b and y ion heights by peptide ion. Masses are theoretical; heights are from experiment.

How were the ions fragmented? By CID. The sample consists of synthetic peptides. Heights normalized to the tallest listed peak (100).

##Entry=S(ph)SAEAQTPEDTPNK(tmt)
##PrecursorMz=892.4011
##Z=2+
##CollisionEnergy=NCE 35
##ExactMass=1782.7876
m/z	intensité (%)	attribution
326.075	1	b(3)
376.276	5	y(1)
455.117	2	b(4)
490.319	1	y(2)
515.274	5	y(7)++
526.154	3	b(5)
565.798	3	y(8)++
587.371	36	y(3)
629.827	4	y(9)++
654.213	3	b(6)
665.346	9	y(10)++
688.419	21	y(4)
729.867	14	y(11)++
755.261	14	b(7)
765.386	4	y(12)++
803.446	9	y(5)
808.902	2	y(13)++
852.313	7	b(8)
932.489	2	y(6)
981.356	3	b(9)
1029.541	100	y(7)
1096.383	4	b(10)
1130.589	40	y(8)
1197.431	5	b(11)
1258.648	8	y(9)
1329.685	6	y(10)
1408.526	2	b(13)

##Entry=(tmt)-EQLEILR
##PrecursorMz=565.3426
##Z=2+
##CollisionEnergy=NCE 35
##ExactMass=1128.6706
m/z	intensité (%)	attribution
175.119	20	y(1)
288.203	4	y(2)
359.213	18	b(1)
401.287	58	y(3)
487.271	16	b(2)
530.330	6	y(4)
600.355	17	b(3)
643.414	8	y(5)
729.398	100	b(4)
771.472	23	y(6)
842.482	67	b(5)
955.566	48	b(6)

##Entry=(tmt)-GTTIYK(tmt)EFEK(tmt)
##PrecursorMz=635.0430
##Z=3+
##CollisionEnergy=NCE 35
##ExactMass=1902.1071
m/z	intensité (%)	attribution
287.192	8	b(1)
376.276	58	y(1)
388.239	11	b(2)
489.287	22	b(3)
505.318	28	y(2)
561.850	42	b(6)++
569.847	22	y(5)++
602.371	32	b(4)
626.371	83	b(7)++
651.379	53	y(6)++
652.387	70	y(3)
699.905	24	b(8)++
707.921	29	y(7)++
758.445	39	y(8)++
764.427	100	b(9)++
765.434	37	b(5)
781.429	40	y(4)
808.969	34	y(9)++
1122.692	1	b(6)
1138.687	3	y(5)
1251.735	2	b(7)
1301.751	5	y(6)
1515.882	2	y(8)

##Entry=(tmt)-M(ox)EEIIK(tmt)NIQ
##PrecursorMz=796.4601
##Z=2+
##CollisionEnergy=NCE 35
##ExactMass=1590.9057
m/z	intensité (%)	attribution
377.206	5	b(1)
506.248	7	b(2)
543.840	3	y(7)++
608.361	3	y(8)++
609.862	26	b(6)++
635.291	80	b(3)
666.883	70	b(7)++
723.426	100	b(8)++
731.461	28	y(4)
748.375	12	b(4)
844.545	20	y(5)
861.459	12	b(5)
957.629	21	y(6)
1086.672	21	y(7)
1215.715	14	y(8)
1218.717	2	b(6)

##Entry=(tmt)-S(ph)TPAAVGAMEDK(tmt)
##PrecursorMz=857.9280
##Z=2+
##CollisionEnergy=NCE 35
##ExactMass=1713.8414
m/z	intensité (%)	attribution
376.276	67	y(1)
397.169	18	b(1)
489.760	1	y(7)++
491.303	17	y(2)
498.216	8	b(2)
595.269	5	b(3)
609.323	2	y(10)++
620.345	15	y(3)
666.306	10	b(4)
737.343	22	b(5)
751.386	16	y(4)
822.423	14	y(5)
836.412	59	b(6)
879.444	84	y(6)
893.433	5	b(7)
964.470	9	b(8)
978.513	37	y(7)
1049.550	20	y(8)
1095.511	5	b(9)
1120.587	7	y(9)
1217.640	100	y(10)
1224.553	13	b(10)
1318.687	45	y(11)
1339.580	39	b(11)

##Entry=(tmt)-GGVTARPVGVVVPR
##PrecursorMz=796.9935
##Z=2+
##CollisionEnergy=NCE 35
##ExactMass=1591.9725
m/z	intensité (%)	attribution
272.172	14	y(2)
287.192	3	b(1)
344.213	6	b(2)
371.240	4	y(3)
443.282	13	b(3)
470.309	5	y(4)
484.298	2	b(8)++
489.814	3	y(9)++
512.809	5	b(9)++
525.333	4	y(10)++
544.329	8	b(4)
562.343	21	b(10)++
569.377	1	y(5)
575.856	4	y(11)++
611.877	83	b(11)++
615.366	8	b(5)
625.391	6	y(12)++
626.398	5	y(6)
653.901	3	y(13)++
661.411	100	b(12)++
709.938	22	b(13)++
725.467	3	y(7)
771.467	24	b(6)
822.520	52	y(8)
967.589	2	b(8)
978.621	3	y(9)
1024.610	2	b(9)
1049.658	3	y(10)
1123.678	5	b(10)
1150.705	2	y(11)
1222.747	17	b(11)
1249.774	2	y(12)
1306.795	2	y(13)
1321.815	49	b(12)
1418.868	17	b(13)

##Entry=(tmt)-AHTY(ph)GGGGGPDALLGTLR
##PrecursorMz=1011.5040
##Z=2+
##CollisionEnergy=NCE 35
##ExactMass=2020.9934
m/z	intensité (%)	attribution
301.207	3	b(1)
389.251	2	y(3)
438.266	7	b(2)
446.272	5	y(4)
539.314	3	b(3)
559.356	5	y(5)
582.755	1	b(10)++
620.836	1	y(14)++
640.269	5	b(11)++
672.440	7	y(6)
675.787	7	b(12)++
732.330	4	b(13)++
742.351	1	y(15)++
743.477	68	y(7)
782.344	5	b(4)
788.872	2	b(14)++
792.875	1	y(16)++
817.382	2	b(15)++
839.365	6	b(5)
858.504	4	y(8)
861.404	8	y(17)++
867.906	2	b(16)++
896.386	6	b(6)
924.448	2	b(17)++
953.408	100	b(7)
955.557	11	y(9)
1067.451	8	b(9)
1069.600	5	y(11)
1126.621	6	y(12)
1164.504	2	b(10)
1183.643	4	y(13)
1240.664	13	y(14)
1279.531	49	b(11)
1350.568	3	b(12)
1463.652	7	b(13)
1483.694	4	y(15)
1576.736	5	b(14)
1584.742	8	y(16)
1721.801	6	y(17)
1847.889	4	b(17)

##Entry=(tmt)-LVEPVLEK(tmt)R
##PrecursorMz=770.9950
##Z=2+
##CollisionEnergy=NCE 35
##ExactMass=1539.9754
m/z	intensité (%)	attribution
343.254	37	b(1)
442.323	34	b(2)
485.816	30	y(6)++
532.377	77	y(2)
550.337	2	y(7)++
571.365	88	b(3)
599.871	7	y(8)++
661.419	6	y(3)
668.418	3	b(4)
683.939	15	b(8)++
774.503	3	y(4)
873.572	2	y(5)
880.570	12	b(6)
970.625	100	y(6)
1009.613	59	b(7)
1099.667	40	y(7)
1198.736	46	y(8)
1366.871	17	b(8)

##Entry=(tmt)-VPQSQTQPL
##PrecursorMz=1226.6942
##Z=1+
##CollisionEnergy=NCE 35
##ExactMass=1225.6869
m/z	intensité (%)	attribution
554.350	4	b(3)
641.382	4	b(4)
769.441	12	b(5)
870.488	17	b(6)
898.463	42	y(8)
998.547	100	b(7)
1095.600	3	b(8)

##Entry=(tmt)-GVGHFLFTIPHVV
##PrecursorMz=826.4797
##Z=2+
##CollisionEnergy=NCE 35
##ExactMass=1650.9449
m/z	intensité (%)	attribution
354.214	3	y(3)
386.260	1	b(2)
406.737	2	y(7)++
420.750	5	b(6)++
443.282	2	b(3)
451.266	38	y(4)
494.284	3	b(7)++
536.813	2	y(9)++
544.808	4	b(8)++
564.350	3	y(5)
580.340	5	b(4)
601.350	5	b(9)++
605.343	6	y(10)++
633.853	1	y(11)++
649.877	5	b(10)++
665.398	5	y(6)
683.388	3	y(12)++
718.406	83	b(11)++
727.409	16	b(5)
767.940	100	b(12)++
812.466	5	y(7)
840.493	8	b(6)
925.551	2	y(8)
987.561	9	b(7)
1072.619	2	y(9)
1088.609	12	b(8)
1201.693	90	b(9)
1209.678	3	y(10)
1266.699	1	y(11)

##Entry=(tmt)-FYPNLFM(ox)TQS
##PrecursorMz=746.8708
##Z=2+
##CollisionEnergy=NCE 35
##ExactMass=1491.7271
m/z	intensité (%)	attribution
234.108	3	y(2)
335.156	13	y(3)
377.239	25	b(1)
482.192	19	y(4)
540.302	76	b(2)
629.260	41	y(5)
637.355	12	b(3)
751.398	7	b(4)
864.482	100	b(5)
953.440	44	y(8)
1011.550	99	b(6)
1116.503	7	y(9)
1158.586	60	b(7)
1259.633	26	b(8)

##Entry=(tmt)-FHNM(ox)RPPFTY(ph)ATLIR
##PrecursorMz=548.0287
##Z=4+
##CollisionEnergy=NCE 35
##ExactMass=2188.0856
m/z	intensité (%)	attribution
175.119	10	y(1)
201.147	1	y(3)++
251.671	2	y(4)++
257.652	8	b(2)++
287.190	2	y(5)++
288.203	21	y(2)
311.164	2	b(5)+++
314.674	12	b(3)++
343.515	6	b(6)+++
375.866	14	b(7)+++
377.239	11	b(1)
388.192	5	b(4)++
401.287	36	y(3)
408.704	4	y(6)++
424.888	16	b(8)+++
458.571	21	b(9)+++
459.228	24	y(7)++
466.242	16	b(5)++
472.246	5	y(11)+++
502.335	54	y(4)
514.298	32	b(2)
521.258	21	y(12)+++
532.762	67	y(8)++
539.581	100	b(10)+++
559.272	9	y(13)+++
563.295	9	b(7)++
573.372	29	y(5)
581.289	8	y(9)++
596.943	9	b(12)+++
604.959	12	y(14)+++
628.340	11	b(3)
629.815	12	y(10)++
634.637	4	b(13)+++
636.829	33	b(8)++
672.332	7	b(14)+++
687.353	22	b(9)++
707.866	7	y(11)++
781.383	10	y(12)++
808.868	7	b(10)++
816.402	15	y(6)
838.405	9	y(13)++
844.386	10	b(11)++
894.910	6	b(12)++
917.449	6	y(7)
931.477	1	b(5)
951.452	3	b(13)++

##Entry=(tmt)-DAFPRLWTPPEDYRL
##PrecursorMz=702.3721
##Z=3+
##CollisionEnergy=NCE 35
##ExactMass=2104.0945
m/z	intensité (%)	attribution
345.197	5	b(1)
408.732	2	b(5)++
416.234	2	b(2)
445.224	1	y(7)++
451.266	54	y(3)
558.314	2	b(7)++
563.303	4	b(3)
566.293	2	y(4)
588.788	1	y(9)++
608.837	4	b(8)++
770.411	9	b(11)++
771.907	1	y(12)++
792.389	5	y(6)
827.925	100	b(12)++
880.960	9	y(14)++
889.441	5	y(7)
909.457	2	b(13)++
1216.668	2	b(8)

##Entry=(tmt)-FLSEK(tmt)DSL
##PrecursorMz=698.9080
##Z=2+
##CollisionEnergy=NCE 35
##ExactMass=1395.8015
m/z	intensité (%)	attribution
377.239	8	b(1)
490.323	6	b(2)
532.331	6	b(5)++
577.355	3	b(3)
589.845	100	b(6)++
633.361	12	b(7)++
691.419	3	y(4)
706.397	4	b(4)
820.461	3	y(5)
907.493	10	y(6)
1020.577	10	y(7)